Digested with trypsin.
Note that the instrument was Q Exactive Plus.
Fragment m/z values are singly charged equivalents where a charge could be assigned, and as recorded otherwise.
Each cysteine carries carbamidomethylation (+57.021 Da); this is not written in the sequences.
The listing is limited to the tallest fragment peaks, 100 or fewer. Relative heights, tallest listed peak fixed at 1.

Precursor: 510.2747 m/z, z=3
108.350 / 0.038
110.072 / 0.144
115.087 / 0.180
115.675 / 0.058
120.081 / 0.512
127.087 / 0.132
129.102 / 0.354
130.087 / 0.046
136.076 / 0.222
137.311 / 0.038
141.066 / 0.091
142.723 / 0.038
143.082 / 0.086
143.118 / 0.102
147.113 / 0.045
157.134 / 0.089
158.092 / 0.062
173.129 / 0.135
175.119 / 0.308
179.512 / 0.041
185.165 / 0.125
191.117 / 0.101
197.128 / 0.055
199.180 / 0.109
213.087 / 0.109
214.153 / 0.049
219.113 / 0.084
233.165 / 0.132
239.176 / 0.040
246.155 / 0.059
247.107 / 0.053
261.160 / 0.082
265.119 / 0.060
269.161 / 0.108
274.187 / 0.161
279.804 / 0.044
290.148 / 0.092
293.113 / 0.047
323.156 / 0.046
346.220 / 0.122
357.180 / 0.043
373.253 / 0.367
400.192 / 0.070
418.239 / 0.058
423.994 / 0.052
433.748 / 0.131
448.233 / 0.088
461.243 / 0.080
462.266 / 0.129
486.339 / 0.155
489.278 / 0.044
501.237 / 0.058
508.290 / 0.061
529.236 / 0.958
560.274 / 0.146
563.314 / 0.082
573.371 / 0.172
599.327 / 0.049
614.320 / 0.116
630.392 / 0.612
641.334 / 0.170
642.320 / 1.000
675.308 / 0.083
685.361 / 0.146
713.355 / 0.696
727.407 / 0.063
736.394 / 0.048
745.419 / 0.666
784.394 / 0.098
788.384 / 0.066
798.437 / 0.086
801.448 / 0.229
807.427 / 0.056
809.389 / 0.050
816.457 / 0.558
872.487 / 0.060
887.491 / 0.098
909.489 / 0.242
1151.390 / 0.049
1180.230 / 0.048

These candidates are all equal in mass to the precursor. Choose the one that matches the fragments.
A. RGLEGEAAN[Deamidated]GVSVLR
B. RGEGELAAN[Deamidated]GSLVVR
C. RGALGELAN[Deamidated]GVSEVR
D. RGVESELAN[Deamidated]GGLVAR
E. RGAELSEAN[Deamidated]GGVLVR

B, namely RGEGELAAN[Deamidated]GSLVVR.

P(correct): 0.99
Fragment assignments:
m/z 115.087: internal AA-CO
m/z 143.082: internal AA
m/z 158.092: y1-NH3
m/z 175.119: y1
m/z 265.119: b5^2+
m/z 274.187: y2
m/z 357.180: b7^2+
m/z 373.253: y3
m/z 400.192: b4
m/z 486.339: y4
m/z 501.237: a5
m/z 529.236: b5
m/z 573.371: y5
m/z 614.320: a6
m/z 630.392: y6
m/z 642.320: b6
m/z 685.361: a7
m/z 713.355: b7
m/z 727.407: y7-H2O
m/z 745.419: y7
m/z 784.394: b8
m/z 816.457: y8
m/z 887.491: y9